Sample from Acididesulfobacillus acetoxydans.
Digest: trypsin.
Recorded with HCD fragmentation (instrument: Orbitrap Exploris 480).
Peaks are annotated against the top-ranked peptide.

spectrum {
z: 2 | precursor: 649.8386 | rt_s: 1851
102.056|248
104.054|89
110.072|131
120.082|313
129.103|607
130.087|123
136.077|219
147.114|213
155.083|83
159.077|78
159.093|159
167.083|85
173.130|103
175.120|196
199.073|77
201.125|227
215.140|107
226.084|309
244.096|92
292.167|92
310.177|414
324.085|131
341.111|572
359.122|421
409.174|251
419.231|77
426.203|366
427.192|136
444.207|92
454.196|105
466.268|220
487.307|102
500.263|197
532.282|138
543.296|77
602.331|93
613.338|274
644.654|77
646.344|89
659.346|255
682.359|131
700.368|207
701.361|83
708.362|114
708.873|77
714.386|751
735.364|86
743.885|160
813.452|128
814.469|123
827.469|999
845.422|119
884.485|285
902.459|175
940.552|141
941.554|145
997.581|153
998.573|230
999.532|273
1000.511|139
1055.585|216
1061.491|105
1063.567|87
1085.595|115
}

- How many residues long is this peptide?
  11 residues.

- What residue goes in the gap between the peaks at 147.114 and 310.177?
  Peak-to-peak difference 163.063; matches tyrosine (Y), residue mass 163.063.

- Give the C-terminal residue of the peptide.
  Lysine [K].

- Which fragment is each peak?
  102.056 -> a1; 120.082 -> immonium F; 129.103 -> y1-H2O; 130.087 -> y1-NH3; 136.077 -> immonium Y; 147.114 -> y1; 215.140 -> internal-LT; 226.084 -> b2-H2O; 244.096 -> b2; 292.167 -> y2-H2O; 310.177 -> y2; 341.111 -> b3-H2O; 359.122 -> b3; 419.231 -> internal-LTFG; 454.196 -> b4-H2O; 466.268 -> y4; 613.338 -> y5; 714.386 -> y6; 827.469 -> y7; 940.552 -> y8; 941.554 -> y8+i; 1055.585 -> y9

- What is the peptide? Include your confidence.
  * ENDILTFGVYK: 0.99

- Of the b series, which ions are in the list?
  b2 and b3.

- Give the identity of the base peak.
  The signal at m/z 827.469 corresponds to y7, namely the last 7 residues (LTFGVYK), charge 1+.

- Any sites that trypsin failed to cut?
  The peptide contains none.